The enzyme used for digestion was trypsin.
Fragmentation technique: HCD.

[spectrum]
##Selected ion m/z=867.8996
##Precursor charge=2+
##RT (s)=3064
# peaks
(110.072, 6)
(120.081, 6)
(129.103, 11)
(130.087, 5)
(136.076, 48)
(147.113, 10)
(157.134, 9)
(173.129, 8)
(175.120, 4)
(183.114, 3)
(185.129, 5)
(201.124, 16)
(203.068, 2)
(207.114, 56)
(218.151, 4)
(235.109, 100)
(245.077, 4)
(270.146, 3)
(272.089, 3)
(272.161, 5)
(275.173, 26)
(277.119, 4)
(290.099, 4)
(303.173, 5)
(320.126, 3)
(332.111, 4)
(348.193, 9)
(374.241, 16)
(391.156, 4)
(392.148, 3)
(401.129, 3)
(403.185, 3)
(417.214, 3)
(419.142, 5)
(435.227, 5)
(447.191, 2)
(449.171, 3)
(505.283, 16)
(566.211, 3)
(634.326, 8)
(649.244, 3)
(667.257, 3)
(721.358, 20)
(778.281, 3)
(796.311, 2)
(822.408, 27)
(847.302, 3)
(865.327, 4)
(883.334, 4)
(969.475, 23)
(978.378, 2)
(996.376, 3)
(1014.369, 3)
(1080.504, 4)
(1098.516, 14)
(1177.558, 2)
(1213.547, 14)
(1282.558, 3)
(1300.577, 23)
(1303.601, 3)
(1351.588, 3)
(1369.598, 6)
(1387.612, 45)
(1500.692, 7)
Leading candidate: YAISSDEFTSEMVGAK [0.99]
Modified residues: none
Formula: C75H115N17O28S
Calculated mass: 1733.7818 Da
Precursor error: +1.6 ppm
Share of listed intensity explained: 88%
Bonds covered: 14 of 15
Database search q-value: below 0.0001
Annotation: [(120.081, "immonium F"), (129.103, "y(1)-18"), (130.087, "y(1)-17"), (136.076, "immonium Y"), (147.113, "y(1)"), (157.134, "internal-AI-28"), (185.129, "internal-AI"), (201.124, "y(2)-17"), (203.068, "internal-SD"), (207.114, "a(2)"), (218.151, "y(2)"), (235.109, "b(2)"), (245.077, "internal-DE"), (272.089, "internal-SSD-18"), (272.161, "internal-AIS"), (275.173, "y(3)"), (277.119, "internal-EF"), (290.099, "internal-SSD"), (332.111, "internal-SDE"), (348.193, "b(3)"), (374.241, "y(4)"), (392.148, "internal-DEF"), (403.185, "internal-ISSD"), (417.214, "b(4)-18"), (419.142, "internal-SSDE"), (435.227, "b(4)"), (447.191, "internal-SEMV"), (449.171, "internal-TSEM"), (505.283, "y(5)"), (634.326, "y(6)"), (721.358, "y(7)"), (822.408, "y(8)"), (969.475, "y(9)"), (1080.504, "y(10)-18"), (1098.516, "y(10)"), (1213.547, "y(11)"), (1282.558, "y(12)-18"), (1300.577, "y(12)"), (1369.598, "y(13)-18"), (1387.612, "y(13)"), (1500.692, "y(14)")]